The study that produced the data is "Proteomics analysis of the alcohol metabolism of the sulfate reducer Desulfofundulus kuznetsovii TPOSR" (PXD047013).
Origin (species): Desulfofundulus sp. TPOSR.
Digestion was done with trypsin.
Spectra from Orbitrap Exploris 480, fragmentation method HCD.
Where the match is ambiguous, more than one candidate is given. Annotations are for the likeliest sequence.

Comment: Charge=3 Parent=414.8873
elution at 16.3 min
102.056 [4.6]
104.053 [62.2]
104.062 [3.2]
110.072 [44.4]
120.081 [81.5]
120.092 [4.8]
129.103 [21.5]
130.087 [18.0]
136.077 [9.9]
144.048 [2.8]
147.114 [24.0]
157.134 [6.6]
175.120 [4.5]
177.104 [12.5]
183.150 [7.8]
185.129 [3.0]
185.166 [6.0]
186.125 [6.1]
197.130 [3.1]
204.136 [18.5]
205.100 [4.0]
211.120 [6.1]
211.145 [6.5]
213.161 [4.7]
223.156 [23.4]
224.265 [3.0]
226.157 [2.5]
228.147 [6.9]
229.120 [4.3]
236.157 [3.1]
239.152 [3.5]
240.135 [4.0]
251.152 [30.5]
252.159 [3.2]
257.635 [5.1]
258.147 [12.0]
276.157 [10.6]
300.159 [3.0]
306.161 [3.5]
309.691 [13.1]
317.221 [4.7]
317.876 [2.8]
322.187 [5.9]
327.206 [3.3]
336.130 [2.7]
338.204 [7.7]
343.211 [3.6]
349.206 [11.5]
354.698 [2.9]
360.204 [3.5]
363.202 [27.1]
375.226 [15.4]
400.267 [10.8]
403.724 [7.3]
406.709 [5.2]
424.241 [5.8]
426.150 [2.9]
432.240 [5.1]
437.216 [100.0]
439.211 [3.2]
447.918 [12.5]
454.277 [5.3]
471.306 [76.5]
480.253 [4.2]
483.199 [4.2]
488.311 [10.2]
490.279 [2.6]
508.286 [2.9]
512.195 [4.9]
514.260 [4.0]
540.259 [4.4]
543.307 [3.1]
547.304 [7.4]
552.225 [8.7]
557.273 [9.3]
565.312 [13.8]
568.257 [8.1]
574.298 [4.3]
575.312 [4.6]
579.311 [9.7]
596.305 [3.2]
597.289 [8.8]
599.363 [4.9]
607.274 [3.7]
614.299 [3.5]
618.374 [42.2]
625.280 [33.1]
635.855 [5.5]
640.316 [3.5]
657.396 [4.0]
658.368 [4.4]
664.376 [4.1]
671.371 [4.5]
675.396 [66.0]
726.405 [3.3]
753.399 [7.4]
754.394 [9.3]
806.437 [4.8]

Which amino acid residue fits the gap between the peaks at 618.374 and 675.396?
The residue mass of glycine (G) is 57.021, which matches the gap of 57.022.

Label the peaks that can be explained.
{"147.114": "y1", "400.267": "y3", "471.306": "y4", "236.157": "y4 2+", "618.374": "y5", "309.691": "y5 2+", "675.396": "y6", "338.204": "y6 2+", "806.437": "y7", "403.724": "y7 2+", "251.152": "b2", "322.187": "b3", "437.216": "b4", "568.257": "b5", "625.280": "b6", "129.103": "y1-H2O", "130.087": "y1-NH3", "226.157": "y2-H2O", "454.277": "y4-NH3", "658.368": "y6-NH3", "607.274": "b6-H2O", "540.259": "b10-NH3 2+", "223.156": "a2", "157.134": "internal LA-CO", "177.104": "internal GF-CO", "185.129": "internal LA", "205.100": "internal GF", "228.147": "internal AR", "300.159": "internal LAD", "432.240": "internal GFAR", "104.053": "imm. M", "110.072": "imm. H", "120.081": "imm. F"}

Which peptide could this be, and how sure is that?
- HLADMGFARPK, very strong